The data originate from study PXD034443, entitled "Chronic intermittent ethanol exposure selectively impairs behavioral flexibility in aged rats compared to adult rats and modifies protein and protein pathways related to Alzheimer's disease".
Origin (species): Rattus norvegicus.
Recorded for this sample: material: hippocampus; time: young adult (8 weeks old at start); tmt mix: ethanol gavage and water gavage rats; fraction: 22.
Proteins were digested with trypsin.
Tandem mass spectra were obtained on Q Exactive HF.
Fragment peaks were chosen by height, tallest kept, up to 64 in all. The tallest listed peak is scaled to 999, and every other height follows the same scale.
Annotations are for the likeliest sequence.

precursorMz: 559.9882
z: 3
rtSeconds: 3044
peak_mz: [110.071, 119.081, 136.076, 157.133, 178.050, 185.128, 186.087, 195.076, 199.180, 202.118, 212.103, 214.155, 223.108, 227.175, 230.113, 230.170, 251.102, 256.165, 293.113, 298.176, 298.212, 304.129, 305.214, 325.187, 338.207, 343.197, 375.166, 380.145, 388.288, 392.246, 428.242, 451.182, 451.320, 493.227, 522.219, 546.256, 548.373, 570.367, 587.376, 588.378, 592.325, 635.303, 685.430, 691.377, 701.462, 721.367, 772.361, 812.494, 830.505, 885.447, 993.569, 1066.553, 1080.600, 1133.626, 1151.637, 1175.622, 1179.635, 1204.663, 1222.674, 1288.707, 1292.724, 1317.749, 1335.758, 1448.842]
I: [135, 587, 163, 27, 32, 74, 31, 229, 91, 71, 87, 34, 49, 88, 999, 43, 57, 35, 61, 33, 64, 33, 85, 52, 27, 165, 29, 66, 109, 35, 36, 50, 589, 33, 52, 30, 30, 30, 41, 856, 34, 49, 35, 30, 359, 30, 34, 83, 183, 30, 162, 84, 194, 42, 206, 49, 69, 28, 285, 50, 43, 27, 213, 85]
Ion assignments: 451.320 [y1] | 588.378 [y2] | 701.462 [y3] | 830.505 [y4] | 993.569 [y5] | 1080.600 [y6] | 1151.637 [y7] | 1222.674 [y8] | 1335.758 [y9] | 1448.842 [y10] | 230.113 [b2] | 343.197 [b3] | 570.367 [y2-H2O] | 812.494 [y4-H2O] | 1133.626 [y7-H2O] | 1204.663 [y8-H2O] | 1317.749 [y9-H2O] | 212.103 [b2-H2O] | 325.187 [b3-H2O] | 202.118 [a2] | 157.133 [internal LA-CO] | 185.128 [internal LA] | 199.180 [internal IL-CO] | 223.108 [internal SY-CO] | 227.175 [internal IL] | 251.102 [internal SY] | 256.165 [internal LAA] | 293.113 [internal YE] | 298.212 [internal ILA] | 380.145 [internal SYE] | 451.182 [internal ASYE] | 493.227 [internal SYEL] | 110.071 [imm(H)] | 136.076 [imm(Y)] | 305.214 [tag ion]
Candidate: TQILAASYELHK[TMTpro] (0.99)
Modified residues: a TMTpro tag on K12; Formula: C70[13C]7H125N17[15N]2O22; Monoisotopic mass: 1676.9422 Da; Error: +0.3 ppm; Measured neutral mass: 1676.943 Da; Residues whose order the peaks leave open: T1-Q2